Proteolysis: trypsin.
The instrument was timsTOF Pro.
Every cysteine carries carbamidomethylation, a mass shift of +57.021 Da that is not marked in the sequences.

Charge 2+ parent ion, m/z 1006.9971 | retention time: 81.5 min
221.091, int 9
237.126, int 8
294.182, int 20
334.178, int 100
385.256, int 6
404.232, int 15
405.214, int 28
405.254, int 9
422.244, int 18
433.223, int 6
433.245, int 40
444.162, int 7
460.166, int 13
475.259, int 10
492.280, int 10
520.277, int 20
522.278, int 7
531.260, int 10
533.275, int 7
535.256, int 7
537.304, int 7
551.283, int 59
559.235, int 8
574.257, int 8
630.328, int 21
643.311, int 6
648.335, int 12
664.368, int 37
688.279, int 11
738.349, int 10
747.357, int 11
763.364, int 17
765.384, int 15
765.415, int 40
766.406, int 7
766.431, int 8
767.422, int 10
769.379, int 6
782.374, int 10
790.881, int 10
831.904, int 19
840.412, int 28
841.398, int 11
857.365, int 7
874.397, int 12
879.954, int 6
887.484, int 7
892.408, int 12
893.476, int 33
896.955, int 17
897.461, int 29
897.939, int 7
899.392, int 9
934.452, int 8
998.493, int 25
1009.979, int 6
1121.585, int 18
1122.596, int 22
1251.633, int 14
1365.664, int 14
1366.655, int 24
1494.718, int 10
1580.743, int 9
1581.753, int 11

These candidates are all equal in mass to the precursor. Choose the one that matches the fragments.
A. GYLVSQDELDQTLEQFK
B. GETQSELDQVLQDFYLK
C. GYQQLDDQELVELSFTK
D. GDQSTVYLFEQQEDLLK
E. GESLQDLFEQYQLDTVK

GYLVSQDELDQTLEQFK, labeled A. Matching b and y ions: 20 for A, 0 for B, 2 for C, 0 for D and 0 for E.

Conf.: 0.99
Annotation: 221.091 = b2 | 294.182 = y2 | 334.178 = b3 | 404.232 = y3-18 | 405.214 = y3-17 | 405.254 = a4 | 422.244 = y3 | 433.245 = b4 | 460.166 = internal SQDE | 492.280 = a5 | 520.277 = b5 | 533.275 = y4-18 | 551.283 = y4 | 630.328 = b6-18 | 648.335 = b6 | 664.368 = y5 | 738.349 = y12-18^2 | 747.357 = y12^2 | 763.364 = b7 | 765.415 = y6 | 790.881 = y13^2 | 831.904 = y14-17^2 | 840.412 = y14^2 | 874.397 = b8-18 | 892.408 = b8 | 893.476 = y7 | 896.955 = y15^2 | 897.461 = y15^2+i | 998.493 = precursor-17^2 | 1121.585 = y9 | 1122.596 = y9+i | 1365.664 = y11 | 1580.743 = y13 | 1581.753 = y13+i